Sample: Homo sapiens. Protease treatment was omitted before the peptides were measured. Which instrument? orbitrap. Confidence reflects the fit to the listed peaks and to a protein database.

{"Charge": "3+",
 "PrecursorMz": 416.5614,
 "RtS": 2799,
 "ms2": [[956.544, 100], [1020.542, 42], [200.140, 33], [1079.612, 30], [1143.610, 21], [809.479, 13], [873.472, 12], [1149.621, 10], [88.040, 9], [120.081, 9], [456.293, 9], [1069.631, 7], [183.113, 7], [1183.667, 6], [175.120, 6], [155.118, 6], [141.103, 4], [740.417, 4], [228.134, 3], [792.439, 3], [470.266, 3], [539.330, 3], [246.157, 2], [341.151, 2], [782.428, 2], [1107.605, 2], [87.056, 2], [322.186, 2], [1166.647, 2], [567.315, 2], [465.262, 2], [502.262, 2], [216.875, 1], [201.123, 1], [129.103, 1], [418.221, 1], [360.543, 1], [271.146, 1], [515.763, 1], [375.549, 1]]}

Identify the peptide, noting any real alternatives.
- NIFNRM[Oxidation]PIAR, confident, 99%

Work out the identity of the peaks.
mz,ion
175.120,y1+
246.157,y2+
456.293,y4+
873.472,y7+
1020.542,y8+
567.315,y9++
228.134,b2+
539.330,y5-CH4SO+
809.479,y7-CH4SO+
956.544,y8-CH4SO+
502.262,y8-NH3++
1069.631,y9-CH4SO+
87.056,a1+
200.140,a2+
418.221,internal FNR
120.081,immonium F

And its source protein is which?
Apoptosis-inducing factor 1, mitochondrial (AIFM1, O95831), residues 580 to 589.

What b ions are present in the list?
b2.